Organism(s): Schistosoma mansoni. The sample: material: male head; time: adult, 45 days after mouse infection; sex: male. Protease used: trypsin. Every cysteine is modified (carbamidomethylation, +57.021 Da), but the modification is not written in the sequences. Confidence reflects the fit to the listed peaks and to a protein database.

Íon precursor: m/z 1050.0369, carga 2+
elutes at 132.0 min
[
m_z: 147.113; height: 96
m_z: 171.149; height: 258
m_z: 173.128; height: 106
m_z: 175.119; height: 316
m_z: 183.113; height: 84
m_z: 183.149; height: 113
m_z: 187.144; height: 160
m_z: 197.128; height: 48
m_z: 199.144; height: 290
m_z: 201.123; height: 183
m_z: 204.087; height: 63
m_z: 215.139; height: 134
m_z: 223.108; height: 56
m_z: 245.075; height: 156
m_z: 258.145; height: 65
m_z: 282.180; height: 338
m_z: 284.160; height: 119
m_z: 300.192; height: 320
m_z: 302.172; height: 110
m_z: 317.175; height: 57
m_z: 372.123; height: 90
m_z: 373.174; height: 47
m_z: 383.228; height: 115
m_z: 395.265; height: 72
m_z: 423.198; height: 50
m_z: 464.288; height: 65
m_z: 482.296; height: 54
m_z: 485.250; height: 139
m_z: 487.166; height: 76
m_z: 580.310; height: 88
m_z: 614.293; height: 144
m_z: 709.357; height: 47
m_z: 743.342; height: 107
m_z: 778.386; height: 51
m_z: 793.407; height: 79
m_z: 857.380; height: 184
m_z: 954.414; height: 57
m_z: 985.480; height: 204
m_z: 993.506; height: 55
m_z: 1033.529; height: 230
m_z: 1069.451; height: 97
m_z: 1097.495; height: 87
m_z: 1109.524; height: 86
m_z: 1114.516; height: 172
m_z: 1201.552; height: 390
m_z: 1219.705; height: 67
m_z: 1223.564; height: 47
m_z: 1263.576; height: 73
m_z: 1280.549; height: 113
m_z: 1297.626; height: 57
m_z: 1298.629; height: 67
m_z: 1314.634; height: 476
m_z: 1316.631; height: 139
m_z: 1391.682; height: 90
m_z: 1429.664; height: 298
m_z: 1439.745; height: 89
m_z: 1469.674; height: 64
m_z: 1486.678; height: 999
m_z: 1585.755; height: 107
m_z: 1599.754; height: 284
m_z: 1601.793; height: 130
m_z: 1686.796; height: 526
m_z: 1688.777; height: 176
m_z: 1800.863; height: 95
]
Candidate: VVTLSLGDLSEKNEEYFR
Estimated confidence: near certain, 99%
Precursor error: +0.5 ppm | Bonds covered: 15 of 17 | Protein: Small ribosomal subunit protein eS1 (G4M051) | Organism: Schistosoma mansoni | Observed mass: 2098.059 Da | Order not shown by the fragments: Y16-F17
Fragment annotation: [(175.119, "y1"), (485.250, "y3"), (614.293, "y4"), (743.342, "y5"), (857.380, "y6"), (985.480, "y7"), (1114.516, "y8"), (1201.552, "y9"), (1314.634, "y10"), (1429.664, "y11"), (1486.678, "y12"), (1599.754, "y13"), (1686.796, "y14"), (199.144, "b2"), (300.192, "b3"), (1097.495, "y8-NH3"), (282.180, "b3-H2O"), (395.265, "b4-H2O"), (482.296, "b5-H2O"), (171.149, "a2"), (173.128, "int. VT-CO"), (183.113, "int. VT-H2O"), (187.144, "int. TL-CO"), (197.128, "int. TL-H2O"), (201.123, "int. VT"), (215.139, "int. TL"), (258.145, "int. EK"), (284.160, "int. TLS-H2O"), (302.172, "int. TLS"), (373.174, "int. SLGD")]